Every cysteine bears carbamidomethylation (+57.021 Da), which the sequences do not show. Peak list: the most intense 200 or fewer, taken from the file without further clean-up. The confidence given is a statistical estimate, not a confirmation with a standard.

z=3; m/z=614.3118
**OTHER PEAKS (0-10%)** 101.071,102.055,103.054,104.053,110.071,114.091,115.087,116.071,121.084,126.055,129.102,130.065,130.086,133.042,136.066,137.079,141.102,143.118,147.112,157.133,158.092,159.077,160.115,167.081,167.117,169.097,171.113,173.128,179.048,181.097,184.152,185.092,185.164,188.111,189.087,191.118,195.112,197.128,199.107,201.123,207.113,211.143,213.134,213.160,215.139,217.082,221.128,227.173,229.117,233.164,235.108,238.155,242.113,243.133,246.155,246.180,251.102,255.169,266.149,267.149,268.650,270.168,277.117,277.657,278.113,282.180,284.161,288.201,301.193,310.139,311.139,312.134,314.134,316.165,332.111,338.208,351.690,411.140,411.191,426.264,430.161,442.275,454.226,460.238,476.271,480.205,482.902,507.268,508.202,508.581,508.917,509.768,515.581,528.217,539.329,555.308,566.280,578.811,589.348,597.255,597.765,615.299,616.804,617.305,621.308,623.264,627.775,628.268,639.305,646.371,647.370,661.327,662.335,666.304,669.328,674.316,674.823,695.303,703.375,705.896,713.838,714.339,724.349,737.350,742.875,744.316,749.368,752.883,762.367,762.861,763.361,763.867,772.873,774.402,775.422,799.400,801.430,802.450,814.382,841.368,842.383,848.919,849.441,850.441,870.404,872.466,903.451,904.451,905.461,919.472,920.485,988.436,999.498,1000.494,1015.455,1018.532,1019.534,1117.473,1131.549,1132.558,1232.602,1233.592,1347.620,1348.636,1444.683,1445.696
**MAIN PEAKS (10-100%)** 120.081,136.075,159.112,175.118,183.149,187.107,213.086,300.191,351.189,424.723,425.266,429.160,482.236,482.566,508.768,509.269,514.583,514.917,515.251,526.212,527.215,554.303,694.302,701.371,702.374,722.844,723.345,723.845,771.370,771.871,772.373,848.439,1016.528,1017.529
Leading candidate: SVLPPDTDPAFFEHLR
ID confidence: firm, 99%
Chemical formula: C85H125N21O25 | Monoisotopic mass: 1839.9155 Da | Precursor error: -1.1 ppm | Backbone bonds with an ion: 14 of 15 | Protein match: Nicotinate phosphoribosyltransferase (NAPRT, Q6XQN6) | Position in protein: 82-97 | Organism: Homo sapiens | Residues whose order the peaks leave open: S1-V2
Fragment matches:
- immonium E, 102.06
- immonium H, 110.07
- immonium F, 120.08
- immonium F M+1, 121.08
- y1-NH3, 158.09
- a2, 159.11
- a2 M+1, 160.12
- int(PP-CO), 167.12
- b2-H2O, 169.10
- y1, 175.12
- int(LP-CO), 183.15
- int(LP-CO) M+1, 184.15
- int(PD-CO), 185.09
- int(VL-CO), 185.16
- b2, 187.11
- b2 M+1, 188.11
- int(DT-CO), 189.09
- int(PP), 195.11
- int(LP), 211.14
- int(PD), 213.09
- y3 2+, 213.13
- int(VL), 213.16
- int(DT), 217.08
- y4-H2O 2+, 268.65
- int(FE), 277.12
- y4 2+, 277.66
- b3-H2O, 282.18
- y2, 288.20
- b3, 300.19
- b3 M+1, 301.19
- int(PPD), 310.14
- int(PPD) M+1, 311.14
- int(PDT), 314.13
- int(PAF), 316.17
- y5 2+, 351.19
- y5 2+ M+1, 351.69
- y6 2+, 424.72
- int(PDTD), 429.16
- int(PDTD) M+1, 430.16
- y7 2+, 460.24
- y8 2+, 508.77
- y8 2+ M+1, 509.27
- y8 2+ M+2, 509.77
- y13 3+, 514.58
- y13 3+ M+1, 514.92
- y13 3+ M+2, 515.25
- y13 3+ M+3, 515.58
- int(PPDTD), 526.21
- int(PPDTD) M+1, 527.22
- int(PPDTD) M+2, 528.22
- y4, 554.30
- y4 M+1, 555.31
- y9 2+, 566.28
- y10 2+, 616.80
- y10 2+ M+1, 617.31
- int(PPDTDP), 623.26
- y11 2+, 674.32
- y11 2+ M+1, 674.82
- y5, 701.37
- y5 M+1, 702.37
- y5 M+2, 703.38
- y12-H2O 2+, 713.84
- y12-H2O 2+ M+1, 714.34
- y12 2+, 722.84
- y12 2+ M+1, 723.35
- y12 2+ M+2, 723.85
- y12 2+ M+3, 724.35
- y13-H2O 2+, 762.37
- y13-NH3 2+, 762.86
- y13-NH3 2+ M+1, 763.36
- y13-NH3 2+ M+2, 763.87
- y13 2+, 771.37
- y13 2+ M+1, 771.87
- y13 2+ M+2, 772.37
- y13 2+ M+3, 772.87
- y6, 848.44
- y6 M+1, 849.44
- y6 M+2, 850.44
- y7, 919.47
- y8-NH3, 999.50
- y8-NH3 M+1, 1000.49
- y8, 1016.53
- y8 M+1, 1017.53
- y8 M+2, 1018.53
- y8 M+3, 1019.53
- y9, 1131.55
- y9 M+1, 1132.56
- y10, 1232.60
- y11, 1347.62
- y12, 1444.68
- y12 M+1, 1445.70

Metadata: Material from Homo sapiens was analysed. Proteomes of microdissected cells from formalin-fixed paraffin-embedded human colorectal normal mucosa, adenoma and cancer were compared. The design supports comparison of disease groups across patients, with several runs per patient sample. Sample conditions: material: colorectal tissue, microdissected cells (FFPE); clinical group: cancer. Fragmentation by HCD.